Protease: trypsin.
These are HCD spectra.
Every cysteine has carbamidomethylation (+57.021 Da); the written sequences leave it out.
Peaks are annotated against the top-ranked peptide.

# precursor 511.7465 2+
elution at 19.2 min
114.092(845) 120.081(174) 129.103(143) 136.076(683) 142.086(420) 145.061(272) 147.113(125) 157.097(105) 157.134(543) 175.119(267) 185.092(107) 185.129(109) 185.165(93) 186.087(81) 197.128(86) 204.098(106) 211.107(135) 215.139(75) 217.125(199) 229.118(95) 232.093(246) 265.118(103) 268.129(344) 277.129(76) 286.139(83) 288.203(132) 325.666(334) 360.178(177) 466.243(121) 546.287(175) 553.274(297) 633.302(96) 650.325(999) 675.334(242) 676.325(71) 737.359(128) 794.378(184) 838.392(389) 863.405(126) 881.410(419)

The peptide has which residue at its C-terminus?
Residue: arginine (R).

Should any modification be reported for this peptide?
Yes, it has acetylation on the N-terminus.

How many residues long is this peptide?
Length: 10 residues.

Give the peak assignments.
y1 (175.119) | y4 (466.243) | y5 (553.274) | y6 (650.325) | y6^2 (325.666) | y7 (737.359) | y8 (794.378) | y9 (881.410) | b1 (142.086) | b2 (229.118) | b3 (286.139) | y6-NH3 (633.302) | y7-H2O^2 (360.178) | y9-H2O (863.405) | b2-H2O (211.107) | b3-H2O (268.129) | a1 (114.092) | internal-SG (145.061) | internal-SP-CO (157.097) | internal-SP (185.092) | internal-SGS (232.093) | immonium F (120.081)

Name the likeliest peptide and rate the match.
[Acetyl]-VSGSPSSGFR
Match probability: 0.99

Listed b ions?
b1, b2 and b3.

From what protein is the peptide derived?
Neurofilament medium polypeptide (NEFM, P07197), residues 27 to 36.

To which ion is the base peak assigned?
m/z 650.325, ion y6, the last 6 residues (PSSGFR), charge 1+.

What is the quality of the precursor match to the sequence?
Expected m/z 511.7487; deviation -4.3 ppm.